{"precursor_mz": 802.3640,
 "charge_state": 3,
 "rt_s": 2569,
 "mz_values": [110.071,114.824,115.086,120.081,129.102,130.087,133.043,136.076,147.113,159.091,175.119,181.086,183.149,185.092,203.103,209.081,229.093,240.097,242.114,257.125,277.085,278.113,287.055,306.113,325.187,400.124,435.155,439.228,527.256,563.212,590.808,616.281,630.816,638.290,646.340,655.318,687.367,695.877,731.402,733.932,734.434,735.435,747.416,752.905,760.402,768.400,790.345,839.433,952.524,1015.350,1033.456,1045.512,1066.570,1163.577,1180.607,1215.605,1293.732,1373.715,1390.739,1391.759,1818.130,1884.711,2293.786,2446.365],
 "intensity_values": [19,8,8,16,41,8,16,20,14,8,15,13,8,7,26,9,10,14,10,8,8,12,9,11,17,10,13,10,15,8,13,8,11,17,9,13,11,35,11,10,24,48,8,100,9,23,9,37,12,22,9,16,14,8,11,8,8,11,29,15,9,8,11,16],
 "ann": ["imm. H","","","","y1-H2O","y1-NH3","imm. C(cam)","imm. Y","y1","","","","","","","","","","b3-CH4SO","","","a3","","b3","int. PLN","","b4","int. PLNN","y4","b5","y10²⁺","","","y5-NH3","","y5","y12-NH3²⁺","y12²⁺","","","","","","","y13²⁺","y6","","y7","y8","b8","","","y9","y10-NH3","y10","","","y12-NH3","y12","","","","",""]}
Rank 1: TGM(ox)EQC(cam)YEPLNNLAIQHNEK
Chance of being right: 0.50
Not ruled out: TGM(ox)EQC(cam)YEPLNNLALQHNEK (prob. 0.50)
Precursor neutral mass: 2404.070 Da

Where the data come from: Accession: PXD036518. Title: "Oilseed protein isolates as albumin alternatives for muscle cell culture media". Sample details: organism: Brassica napus; material: rapeseed protein isolate; extract: alkaline extraction, acid precipitation, soluble at pH 7.2, ultrafiltration 3 kDa. Enzyme used for proteolysis: trypsin. Measured on Orbitrap Exploris 480 (HCD).